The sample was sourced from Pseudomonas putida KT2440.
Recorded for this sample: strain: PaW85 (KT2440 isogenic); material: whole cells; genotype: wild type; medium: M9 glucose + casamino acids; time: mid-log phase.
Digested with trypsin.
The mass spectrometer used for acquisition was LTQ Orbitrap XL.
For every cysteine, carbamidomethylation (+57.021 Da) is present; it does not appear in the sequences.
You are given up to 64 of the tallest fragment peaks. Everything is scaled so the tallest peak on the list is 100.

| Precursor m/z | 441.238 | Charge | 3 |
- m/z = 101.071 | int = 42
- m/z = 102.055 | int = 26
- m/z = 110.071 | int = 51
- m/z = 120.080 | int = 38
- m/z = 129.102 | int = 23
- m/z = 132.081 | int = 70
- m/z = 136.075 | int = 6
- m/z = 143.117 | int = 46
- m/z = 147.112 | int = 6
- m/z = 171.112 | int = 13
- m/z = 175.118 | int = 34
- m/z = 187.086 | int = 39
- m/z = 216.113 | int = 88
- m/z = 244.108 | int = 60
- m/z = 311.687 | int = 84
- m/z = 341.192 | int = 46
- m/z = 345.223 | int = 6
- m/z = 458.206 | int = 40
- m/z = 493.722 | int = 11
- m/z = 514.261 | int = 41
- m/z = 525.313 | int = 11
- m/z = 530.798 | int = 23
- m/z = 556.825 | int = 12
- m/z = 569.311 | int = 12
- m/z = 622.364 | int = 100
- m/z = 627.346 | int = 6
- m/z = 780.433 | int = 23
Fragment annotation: 101.07 (imm. Q), 110.07 (imm. H), 129.10 (y1-18), 143.12 (internal-GL-28), 147.11 (y1), 171.11 (internal-GL), 216.11 (a2), 244.11 (b2), 311.69 (y6^2+), 341.19 (y3), 525.31 (y5), 530.80 (y11-18^2+), 622.36 (y6), 780.43 (y8)
Top hit: GWQGLSAPAIHGK (firm, 99%)
Modifications: none
Matched intensity: 64%
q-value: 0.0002
Organism: Pseudomonas putida
Measured neutral mass: 1320.692 Da